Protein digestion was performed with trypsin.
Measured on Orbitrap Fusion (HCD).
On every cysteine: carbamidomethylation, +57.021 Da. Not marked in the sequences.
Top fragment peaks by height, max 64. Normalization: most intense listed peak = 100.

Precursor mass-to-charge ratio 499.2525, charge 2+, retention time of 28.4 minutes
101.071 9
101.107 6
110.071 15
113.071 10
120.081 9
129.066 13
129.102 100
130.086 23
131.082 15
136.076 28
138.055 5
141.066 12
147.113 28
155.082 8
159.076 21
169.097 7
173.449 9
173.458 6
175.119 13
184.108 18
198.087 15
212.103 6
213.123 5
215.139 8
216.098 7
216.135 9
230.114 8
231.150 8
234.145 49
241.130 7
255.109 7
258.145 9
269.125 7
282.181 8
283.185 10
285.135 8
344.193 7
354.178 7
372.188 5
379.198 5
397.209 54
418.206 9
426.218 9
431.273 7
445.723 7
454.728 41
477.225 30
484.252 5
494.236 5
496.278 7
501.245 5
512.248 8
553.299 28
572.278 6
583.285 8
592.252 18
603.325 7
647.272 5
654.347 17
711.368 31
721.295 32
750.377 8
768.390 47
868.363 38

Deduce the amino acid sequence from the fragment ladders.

For precursor m/z 499.2525 and charge 2+: neutral mass 996.490 Da.

The y series is read from the C-terminus and starts from water plus a proton (19.018):
y1 147.113: +128.095 = K
y2 234.145: +87.032 = S
y3 397.209: +163.064 = Y
y4 496.278: +99.069 = V
y5 553.299: +57.021 = G
y6 654.347: +101.048 = T
y7 711.368: +57.021 = G
y8 768.390: +57.022 = G
Beyond the last y ion, up to the whole peptide (MH+): 229.11 = perhaps Q + T (order unknown)

b-ion ladder, read starting at the N-terminus, from a single proton (1.007):
b ion 129.066: +128.059 = perhaps Q, or A + G (order unknown)
b ion 230.114: +101.048 = T

From these steps alone: [128.059]TGGTGVYSK.

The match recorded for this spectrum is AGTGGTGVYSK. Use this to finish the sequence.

128.059 = AG (calculated 128.059)
The whole peptide comes to 996.488 Da, against 996.490 measured.

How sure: very high
What each peak is:
101.071: a2
101.107: Imm-K
129.066: b2
129.102: y1-H2O
130.086: y1-NH3
131.082: internal GT-CO
136.076: Imm-Y
141.066: internal GT-H2O
147.113: y1
159.076: internal GT
198.087: internal GTG-H2O
212.103: b3-H2O
216.098: internal GTG
216.135: y2-H2O
230.114: b3
234.145: y2
258.145: internal TGV
269.125: b4-H2O
379.198: y3-H2O
397.209: y3
426.218: y9-H2O++
454.728: y10-H2O++
496.278: y4
553.299: y5
583.285: b8-H2O
654.347: y6
711.368: y7
750.377: y8-H2O
768.390: y8